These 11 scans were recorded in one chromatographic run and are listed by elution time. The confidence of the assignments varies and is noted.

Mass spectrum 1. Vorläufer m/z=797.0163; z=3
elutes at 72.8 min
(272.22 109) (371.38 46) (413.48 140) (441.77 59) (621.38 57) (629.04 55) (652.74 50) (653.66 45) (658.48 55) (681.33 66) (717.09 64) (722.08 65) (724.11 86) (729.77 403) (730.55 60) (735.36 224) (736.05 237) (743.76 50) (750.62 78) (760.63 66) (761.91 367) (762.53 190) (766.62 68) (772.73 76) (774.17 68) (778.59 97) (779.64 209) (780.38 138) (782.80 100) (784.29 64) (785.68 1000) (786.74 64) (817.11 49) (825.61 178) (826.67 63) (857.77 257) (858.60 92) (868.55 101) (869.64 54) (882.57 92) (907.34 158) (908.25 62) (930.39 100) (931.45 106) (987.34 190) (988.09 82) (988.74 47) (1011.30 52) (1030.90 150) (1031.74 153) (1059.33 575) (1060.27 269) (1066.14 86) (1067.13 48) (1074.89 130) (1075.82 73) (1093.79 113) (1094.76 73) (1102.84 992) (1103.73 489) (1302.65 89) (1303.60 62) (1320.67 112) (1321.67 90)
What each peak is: y8 at 825.61, y8(2+) at 413.48, y13(2+) at 722.08, y15(2+) +D[Carbamidomethyl]V at 857.77, y16(2+) +V at 907.34, y17(2+) +C[Carbamidomethyl] at 987.34, y18(2+) +S at 1030.90, y19(2+) +G at 1059.33, y20(2+) +S at 1102.84, y20(3+) at 735.36, b14(2+) at 782.80, y14-H2O(2+) at 762.53, b9-NH3 at 930.39, b20(2+) or y20-H2O(2+) at 1093.79, y8 iso1 at 826.67
Call: GQSGSC[Carbamidomethyl]VD[Carbamidomethyl]VNEC[Carbamidomethyl]LTPGVC[Carbamidomethyl]AHGK, outside chance; else GQSGSC[Carbamidomethyl]VDVNE[Carbamidomethyl]C[Carbamidomethyl]LTPGVC[Carbamidomethyl]AHGK, outside chance; else GQSGSC[Carbamidomethyl]VDVNEC[Carbamidomethyl]LTPGVC[Carbamidomethyl]AH[Carbamidomethyl]GK, outside chance
Positional isomers that this scan does not fully resolve.

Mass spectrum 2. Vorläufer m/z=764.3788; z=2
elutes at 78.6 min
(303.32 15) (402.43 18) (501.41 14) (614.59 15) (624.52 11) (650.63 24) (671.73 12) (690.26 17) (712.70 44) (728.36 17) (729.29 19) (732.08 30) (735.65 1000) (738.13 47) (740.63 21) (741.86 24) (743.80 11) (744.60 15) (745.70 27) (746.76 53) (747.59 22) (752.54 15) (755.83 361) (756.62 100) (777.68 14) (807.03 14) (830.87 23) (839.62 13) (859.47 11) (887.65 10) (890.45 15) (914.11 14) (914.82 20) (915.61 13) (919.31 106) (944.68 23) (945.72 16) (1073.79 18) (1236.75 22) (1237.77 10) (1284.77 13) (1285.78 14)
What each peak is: y3 +AGR at 303.32, y4 +V at 402.43, y5 +V at 501.41, y9 at 944.68, y11 +YE at 1236.75, precursor-H2O(2+) at 755.83, y9 iso1 at 945.72, y11 iso1 at 1237.77
Call: QYYEGSE[Carbamidomethyl]IVVAGR, uncertain; else QYYE[Carbamidomethyl]GSEIVVAGR, outside chance; else [Carbamidomethyl]-QYYEGSEIVVAGR, outside chance
Positional isomers that this scan does not fully resolve.

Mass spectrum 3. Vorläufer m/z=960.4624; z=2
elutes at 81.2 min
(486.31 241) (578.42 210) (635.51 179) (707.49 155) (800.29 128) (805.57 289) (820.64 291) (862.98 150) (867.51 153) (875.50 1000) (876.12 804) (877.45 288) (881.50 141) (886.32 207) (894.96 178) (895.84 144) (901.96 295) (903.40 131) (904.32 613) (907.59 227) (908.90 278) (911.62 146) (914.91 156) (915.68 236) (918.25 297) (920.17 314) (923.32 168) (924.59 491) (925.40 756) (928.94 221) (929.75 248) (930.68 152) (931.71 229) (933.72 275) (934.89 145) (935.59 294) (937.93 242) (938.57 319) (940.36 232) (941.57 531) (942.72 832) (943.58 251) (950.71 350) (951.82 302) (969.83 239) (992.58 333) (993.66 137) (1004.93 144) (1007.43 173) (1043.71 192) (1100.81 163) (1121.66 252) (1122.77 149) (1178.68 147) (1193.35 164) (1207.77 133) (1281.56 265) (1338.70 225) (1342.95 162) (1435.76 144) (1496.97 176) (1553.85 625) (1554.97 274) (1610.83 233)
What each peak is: y6 at 578.42, y7 +E at 707.49, y8 +L at 820.64, y9 +D at 935.59, y11 +SV at 1121.66, y12 +C[Carbamidomethyl] at 1281.56, y15 +GSQ at 1553.85, y17(2+) +PV at 875.50, y11 iso1 at 1122.77, y15 iso1 at 1554.97
Call: [Carbamidomethyl]-LPVGSQC[Carbamidomethyl]SVDLESASGEK, outside chance

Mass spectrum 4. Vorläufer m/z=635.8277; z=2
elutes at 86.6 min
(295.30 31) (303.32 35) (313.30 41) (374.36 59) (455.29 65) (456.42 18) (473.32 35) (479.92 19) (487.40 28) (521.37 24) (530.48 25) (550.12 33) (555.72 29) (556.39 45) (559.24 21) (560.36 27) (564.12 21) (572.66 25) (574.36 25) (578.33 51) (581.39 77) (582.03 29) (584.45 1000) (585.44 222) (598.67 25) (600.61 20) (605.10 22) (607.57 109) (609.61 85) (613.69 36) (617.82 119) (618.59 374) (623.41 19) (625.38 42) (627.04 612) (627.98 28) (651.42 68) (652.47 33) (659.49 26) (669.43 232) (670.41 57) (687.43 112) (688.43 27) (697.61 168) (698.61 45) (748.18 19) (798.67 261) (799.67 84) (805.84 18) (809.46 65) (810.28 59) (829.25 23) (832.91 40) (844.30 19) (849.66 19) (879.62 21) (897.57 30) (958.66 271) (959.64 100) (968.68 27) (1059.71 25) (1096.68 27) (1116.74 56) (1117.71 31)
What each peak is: y2 +QR at 303.32, y3 +A at 374.36, y4 +L at 487.40, y5 +P at 584.45, y6 +L at 697.61, y7 +T at 798.67, y8 +C[Carbamidomethyl] at 958.66, y9 +T at 1059.71, y9(2+) at 530.48, y10 +G at 1116.74, y11(2+) +P at 607.57, b4 at 313.30, b5 +C[Carbamidomethyl] at 473.32, b6 +T at 574.36, b7 +L at 687.43, b9 +PL at 897.57, b10 +A at 968.68, b11 +Q at 1096.68, b4-H2O at 295.30, b5-H2O at 455.29, b6-H2O at 556.39, b7-H2O at 669.43, b9-H2O at 879.62, a7 at 659.49, precursor-H2O(2+) at 627.04, b5-H2O iso1 at 456.42, y5 iso1 at 585.44, b7-H2O iso1 at 670.41, b7 iso1 at 688.43, y6 iso1 at 698.61, y7 iso1 at 799.67, y8 iso1 at 959.64, y10 iso1 at 1117.71
Call: GPGTC[Carbamidomethyl]TLPLAQR, probable
Organism: Homo sapiens
Cleavage: one end was not made by the enzyme

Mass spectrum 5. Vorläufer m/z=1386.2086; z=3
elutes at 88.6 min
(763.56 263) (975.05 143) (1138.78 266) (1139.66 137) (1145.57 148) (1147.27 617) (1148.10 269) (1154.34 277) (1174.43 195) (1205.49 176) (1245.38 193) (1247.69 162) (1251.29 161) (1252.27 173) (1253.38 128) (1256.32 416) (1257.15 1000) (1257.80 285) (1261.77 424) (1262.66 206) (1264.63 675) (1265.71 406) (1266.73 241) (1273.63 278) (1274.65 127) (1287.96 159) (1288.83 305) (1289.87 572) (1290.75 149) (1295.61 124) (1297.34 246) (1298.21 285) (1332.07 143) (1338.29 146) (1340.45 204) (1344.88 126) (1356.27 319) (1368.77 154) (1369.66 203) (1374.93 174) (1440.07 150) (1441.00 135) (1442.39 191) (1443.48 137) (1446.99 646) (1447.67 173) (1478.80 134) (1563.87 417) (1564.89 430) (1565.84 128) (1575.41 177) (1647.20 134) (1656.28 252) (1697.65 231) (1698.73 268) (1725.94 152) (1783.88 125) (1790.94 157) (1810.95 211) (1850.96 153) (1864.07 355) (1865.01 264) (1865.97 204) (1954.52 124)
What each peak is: none made
Call: no confident match

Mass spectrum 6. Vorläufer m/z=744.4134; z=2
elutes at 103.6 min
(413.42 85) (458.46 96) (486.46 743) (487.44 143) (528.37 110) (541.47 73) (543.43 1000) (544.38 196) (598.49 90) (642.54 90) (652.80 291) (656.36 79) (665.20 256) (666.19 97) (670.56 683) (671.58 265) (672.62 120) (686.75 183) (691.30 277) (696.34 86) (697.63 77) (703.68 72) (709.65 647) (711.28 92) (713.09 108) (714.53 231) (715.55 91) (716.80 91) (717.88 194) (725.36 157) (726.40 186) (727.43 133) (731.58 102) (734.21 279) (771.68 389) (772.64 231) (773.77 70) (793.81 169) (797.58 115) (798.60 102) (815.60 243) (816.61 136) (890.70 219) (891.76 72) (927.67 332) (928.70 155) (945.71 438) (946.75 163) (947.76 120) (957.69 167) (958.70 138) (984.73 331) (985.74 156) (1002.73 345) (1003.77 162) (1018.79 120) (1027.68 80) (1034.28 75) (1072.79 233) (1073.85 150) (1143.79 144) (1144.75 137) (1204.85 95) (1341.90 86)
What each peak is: y4 at 543.43, y5 +V at 642.54, y7 +FT at 890.70, y10 +EQG at 1204.85, y11(2+) +V at 652.80, b4 at 413.42, b5 +Q at 541.47, b6 +G at 598.49, b9 +FTV at 945.71, b12 +PE[Carbamidomethyl]I at 1341.90, b9-H2O at 927.67, y4 iso1 at 544.38, y7 iso1 at 891.76, b9-H2O iso1 at 928.70, b9 iso1 at 946.75
Call: ALVEQGFTVPE[Carbamidomethyl]IK, favoured

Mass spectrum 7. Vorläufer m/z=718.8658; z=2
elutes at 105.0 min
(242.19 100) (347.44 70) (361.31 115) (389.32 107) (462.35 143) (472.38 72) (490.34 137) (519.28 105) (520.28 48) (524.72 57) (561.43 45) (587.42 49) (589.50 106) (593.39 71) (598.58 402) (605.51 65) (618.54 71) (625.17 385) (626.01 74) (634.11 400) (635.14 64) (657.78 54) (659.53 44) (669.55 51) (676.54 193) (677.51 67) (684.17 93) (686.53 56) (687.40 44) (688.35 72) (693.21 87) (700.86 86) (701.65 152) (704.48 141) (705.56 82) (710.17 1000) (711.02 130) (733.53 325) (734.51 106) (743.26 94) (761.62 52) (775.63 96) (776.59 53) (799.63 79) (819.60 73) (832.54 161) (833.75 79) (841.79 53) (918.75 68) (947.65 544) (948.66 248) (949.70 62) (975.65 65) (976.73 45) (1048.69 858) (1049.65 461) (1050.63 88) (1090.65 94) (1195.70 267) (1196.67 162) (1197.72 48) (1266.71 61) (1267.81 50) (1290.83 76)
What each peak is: y3 +SIK at 347.44, y4 +D at 462.35, y5 +V at 561.43, y6 +D[Carbamidomethyl] at 733.53, y7 +V at 832.54, y8 +D at 947.65, y9 +T at 1048.69, y10 +F at 1195.70, y10(2+) at 598.58, y11 +A at 1266.71, y11(2+) at 634.11, b3 +GLA at 242.19, b4 +F at 389.32, b5 +T at 490.34, b6 +D at 605.51, b7 +V at 704.48, b9 +D[Carbamidomethyl]V at 975.65, b10 +D at 1090.65, b12 +SI at 1290.83, y10-H2O(2+) at 589.50, b5-H2O at 472.38, b6-H2O at 587.42, b7-H2O at 686.53, a4 at 361.31, precursor-H2O(2+) at 710.17, b7 iso1 at 705.56, y6 iso1 at 734.51, y8 iso1 at 948.66, b9 iso1 at 976.73, y9 iso1 at 1049.65, y10 iso1 at 1196.67, y11 iso1 at 1267.81
Call: GLAFTDVD[Carbamidomethyl]VDSIK, uncertain; else GLAFTDVDVD[Carbamidomethyl]SIK, outside chance
Positional isomers that this scan does not fully resolve.

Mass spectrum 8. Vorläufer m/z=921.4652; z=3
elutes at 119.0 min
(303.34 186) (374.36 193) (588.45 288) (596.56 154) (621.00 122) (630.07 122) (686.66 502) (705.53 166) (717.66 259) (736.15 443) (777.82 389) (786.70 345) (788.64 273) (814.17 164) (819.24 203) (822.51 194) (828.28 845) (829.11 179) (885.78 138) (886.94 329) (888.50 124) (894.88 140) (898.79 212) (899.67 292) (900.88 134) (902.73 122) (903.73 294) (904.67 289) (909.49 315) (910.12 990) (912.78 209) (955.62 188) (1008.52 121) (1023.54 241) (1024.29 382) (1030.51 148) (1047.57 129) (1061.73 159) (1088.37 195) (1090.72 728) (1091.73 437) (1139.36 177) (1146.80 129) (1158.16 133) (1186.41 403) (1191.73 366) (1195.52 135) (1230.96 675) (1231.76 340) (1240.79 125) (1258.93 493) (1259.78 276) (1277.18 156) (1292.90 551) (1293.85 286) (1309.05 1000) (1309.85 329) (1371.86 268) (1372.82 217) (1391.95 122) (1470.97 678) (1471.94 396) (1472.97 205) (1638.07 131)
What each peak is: y3 +GVK at 303.34, y4 +A at 374.36, y6 +TL at 588.45, y7 +E at 717.66, y8 +A at 788.64, y10 +C[Propionamide]Q at 1090.72, y11 +T at 1191.73, y11(2+) at 596.56, y12 +T at 1292.90, y13 +V at 1391.95, b9 at 955.62, b12(2+) +SSE at 630.07, b13 +L at 1371.86, b13(2+) at 686.66, b14 +V at 1470.97, b14(2+) at 736.15, b15(2+) +T at 786.70, b19(2+) at 1023.54, b20(2+) +E at 1088.37, b22(2+) +TL at 1195.52, b23(2+) +A at 1230.96, b25(2+) +GV at 1309.05, y9-NH3 at 899.67, b12-H2O at 1240.79, b15-H2O(2+) at 777.82, b16-H2O(2+) at 828.28, b22-H2O(2+) at 1186.41, b12 or b24(2+) at 1258.93, y10 iso1 at 1091.73, y12 iso1 at 1293.85, b13 iso1 at 1372.82, b14 iso1 at 1471.94
Call: APQVTESIESSELVTTC[Propionamide]QAETLAGVK, uncertain

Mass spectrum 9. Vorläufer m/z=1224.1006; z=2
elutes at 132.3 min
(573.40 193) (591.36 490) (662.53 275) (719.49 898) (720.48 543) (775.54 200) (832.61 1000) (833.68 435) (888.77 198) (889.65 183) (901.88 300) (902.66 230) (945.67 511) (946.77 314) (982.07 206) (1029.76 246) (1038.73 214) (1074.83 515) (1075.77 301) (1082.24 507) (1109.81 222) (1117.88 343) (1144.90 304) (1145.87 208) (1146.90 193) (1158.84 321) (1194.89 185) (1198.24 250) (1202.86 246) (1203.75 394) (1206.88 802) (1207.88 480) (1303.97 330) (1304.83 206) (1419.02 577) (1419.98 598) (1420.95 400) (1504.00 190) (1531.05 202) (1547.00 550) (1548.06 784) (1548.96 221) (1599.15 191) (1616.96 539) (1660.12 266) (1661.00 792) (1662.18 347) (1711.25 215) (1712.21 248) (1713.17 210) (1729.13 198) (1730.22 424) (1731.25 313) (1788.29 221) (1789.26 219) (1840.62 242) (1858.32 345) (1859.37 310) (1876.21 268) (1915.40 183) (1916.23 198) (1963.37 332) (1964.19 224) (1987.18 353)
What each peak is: y4 at 591.36, y5 +Q at 719.49, y6 +L at 832.61, y7 +L at 945.67, y8 +E at 1074.83, y9 +Q at 1202.86, y10 +T at 1303.97, y11 +D at 1419.02, y12 +Q at 1547.00, y13 +L at 1660.12, y14 +Q at 1788.29, b6 at 573.40, b9 +SQL at 901.88, b10 +Q at 1029.76, b11 +D at 1144.90, b16 at 1729.13, b16-H2O at 1711.25, y5 iso1 at 720.48, y6 iso1 at 833.68, y7 iso1 at 946.77, y8 iso1 at 1075.77, b11 iso1 at 1145.87, y10 iso1 at 1304.83, y11 iso1 at 1419.98, y14 iso1 at 1789.26
Call: DVASLSSQLQDTQELLQEE[Carbamidomethyl]TR, outside chance; else DVASLSSQLQDTQELLQE[Carbamidomethyl]ETR, outside chance
Positional isomers that this scan does not fully resolve.

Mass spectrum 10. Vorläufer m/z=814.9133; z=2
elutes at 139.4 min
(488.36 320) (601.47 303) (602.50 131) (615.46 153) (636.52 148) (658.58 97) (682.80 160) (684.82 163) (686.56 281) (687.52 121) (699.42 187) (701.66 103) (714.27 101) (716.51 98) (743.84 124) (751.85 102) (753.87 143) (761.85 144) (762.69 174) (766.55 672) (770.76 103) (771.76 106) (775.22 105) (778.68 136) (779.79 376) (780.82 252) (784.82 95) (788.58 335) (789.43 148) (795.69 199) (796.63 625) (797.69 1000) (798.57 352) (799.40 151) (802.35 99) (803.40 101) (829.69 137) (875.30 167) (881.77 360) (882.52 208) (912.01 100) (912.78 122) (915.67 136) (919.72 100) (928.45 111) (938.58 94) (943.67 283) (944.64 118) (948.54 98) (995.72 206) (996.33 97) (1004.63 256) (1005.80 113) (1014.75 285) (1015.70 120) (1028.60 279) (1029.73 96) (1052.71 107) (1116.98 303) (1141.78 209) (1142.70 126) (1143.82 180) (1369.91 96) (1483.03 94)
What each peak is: y4 at 488.36, y5 +L at 601.47, y7 +DI at 829.69, y8 +N at 943.67, y9 +A at 1014.75, y10 +E at 1143.82, y11(2+) +Q at 636.52, y13(2+) +TL at 743.84, b5 at 615.46, b6 +A at 686.56, b8 +ND at 915.67, b9 +I at 1028.60, b10 +L at 1141.78, b12 +NN at 1369.91, b13 +L at 1483.03, a6 at 658.58, y5 iso1 at 602.50, b6 iso1 at 687.52, y8 iso1 at 944.64, y9 iso1 at 1015.70, b9 iso1 at 1029.73, b10 iso1 at 1142.70
Call: [Formyl]-DTLQEANDILNNLK, probable
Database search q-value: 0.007
Organism: Homo sapiens

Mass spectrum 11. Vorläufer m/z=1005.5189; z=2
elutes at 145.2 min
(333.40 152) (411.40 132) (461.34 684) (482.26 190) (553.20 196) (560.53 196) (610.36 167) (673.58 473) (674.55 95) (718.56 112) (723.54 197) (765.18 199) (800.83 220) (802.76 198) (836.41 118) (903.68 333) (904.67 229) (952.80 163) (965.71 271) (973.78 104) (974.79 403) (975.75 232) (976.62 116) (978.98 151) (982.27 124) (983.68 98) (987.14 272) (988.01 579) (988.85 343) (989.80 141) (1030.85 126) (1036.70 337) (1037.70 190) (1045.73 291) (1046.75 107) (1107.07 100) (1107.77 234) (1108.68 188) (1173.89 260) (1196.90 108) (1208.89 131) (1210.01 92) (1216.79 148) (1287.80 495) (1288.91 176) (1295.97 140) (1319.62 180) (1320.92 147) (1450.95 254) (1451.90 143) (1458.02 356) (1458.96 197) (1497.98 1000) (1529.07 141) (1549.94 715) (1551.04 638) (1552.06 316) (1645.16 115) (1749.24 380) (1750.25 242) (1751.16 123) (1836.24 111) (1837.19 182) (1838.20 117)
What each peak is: y3 +ASR at 333.40, y4 +Q at 461.34, y5 +V at 560.53, y6 +L at 673.58, y7 +E at 802.76, y8 +T at 903.68, y9 +A at 974.79, y10 +A at 1045.73, y11 +Q at 1173.89, y12 +N at 1287.80, y14 +GL at 1458.02, y15 +A at 1529.07, y15(2+) at 765.18, y16(2+) +A at 800.83, y17(2+) +A at 836.41, b4 at 411.40, b7 +AAG at 610.36, b8 +L at 723.54, b10 +NQ at 965.71, b11 +A at 1036.70, b12 +A at 1107.77, b13 +T at 1208.89, b15 +EL at 1450.95, b16 +V at 1549.94, b18 +QA at 1749.24, b19 +S at 1836.24, y6 iso1 at 674.55, y8 iso1 at 904.67, y9 iso1 at 975.75, b11 iso1 at 1037.70, y10 iso1 at 1046.75, b12 iso1 at 1108.68, b13 iso1 at 1210.01, y12 iso1 at 1288.91, b15 iso1 at 1451.90, y14 iso1 at 1458.96, b16 iso1 at 1551.04, b18 iso1 at 1750.25
Call: LN[Ammonia-loss]EAAAGLNQAATELVQASR, favoured

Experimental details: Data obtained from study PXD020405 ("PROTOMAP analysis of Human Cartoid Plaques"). Sample source (organism): Homo sapiens. Recorded for this sample: material: carotid atherosclerotic plaque tissue; clinical group: carotid atherosclerosis; method: SDS-PAGE in-gel tryptic digest, label-free LC-MS/MS; fraction: gel band 1. Peptides were produced with trypsin as the protease. Frag. method: CID. Low-resolution MS/MS; allow 0.5 m/z on fragment masses.